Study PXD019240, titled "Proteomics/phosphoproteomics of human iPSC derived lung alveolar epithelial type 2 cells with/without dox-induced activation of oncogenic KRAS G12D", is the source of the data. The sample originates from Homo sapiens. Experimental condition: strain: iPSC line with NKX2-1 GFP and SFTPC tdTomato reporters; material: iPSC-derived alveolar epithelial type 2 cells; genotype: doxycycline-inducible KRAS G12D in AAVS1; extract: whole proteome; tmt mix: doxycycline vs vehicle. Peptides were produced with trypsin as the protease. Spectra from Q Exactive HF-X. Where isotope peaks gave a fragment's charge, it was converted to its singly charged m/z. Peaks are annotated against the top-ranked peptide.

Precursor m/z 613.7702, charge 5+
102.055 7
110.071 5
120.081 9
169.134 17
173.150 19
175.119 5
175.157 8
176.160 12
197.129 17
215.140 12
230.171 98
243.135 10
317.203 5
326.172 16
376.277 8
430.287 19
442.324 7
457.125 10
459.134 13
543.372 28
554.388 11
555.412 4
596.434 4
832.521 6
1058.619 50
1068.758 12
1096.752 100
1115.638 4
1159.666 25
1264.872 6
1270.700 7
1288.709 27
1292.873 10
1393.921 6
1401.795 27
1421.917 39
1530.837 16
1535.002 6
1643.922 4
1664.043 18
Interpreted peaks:
102.055 E immonium
169.134 int PV-CO
175.119 y1
197.129 int PV
215.140 int EI-CO
230.171 cleaved tag
243.135 int EI
317.203 b1
326.172 int PVE
430.287 b2
543.372 b3
554.388 int PVK[TMT6plex]
832.521 y5
1058.619 y7
1068.758 a6
1096.752 b6
1159.666 y8
1264.872 a8
1270.700 y9-H2O
1288.709 y9
1292.873 b8
1393.921 a9
1401.795 y10
1421.917 b9
1530.837 y11
1535.002 b10
1643.922 y12
1664.043 b11
Candidate sequences:
#1 [TMT6plex]-SLLPVK[TMT6plex]PVEIEIETPEQAK[TMT6plex]TR (prob. 0.99)
Mods: a TMT 6/10/11-plex tag on the N-terminus, a TMT 6/10/11-plex tag on K6 and a TMT 6/10/11-plex tag on K19; Molecular formula: C130[13C]12H241N30[15N]3O40; Precursor error: -0.2 ppm; Share of listed intensity explained: 85%; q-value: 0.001; From protein: DNA repair protein complementing XP-C cells (XPC, Q01831); Protein positions: 156-176; Neutral mass: 3063.815 Da; Stretches of unproven order: P4-K6, P7-V8, P15-E16, Q17-T20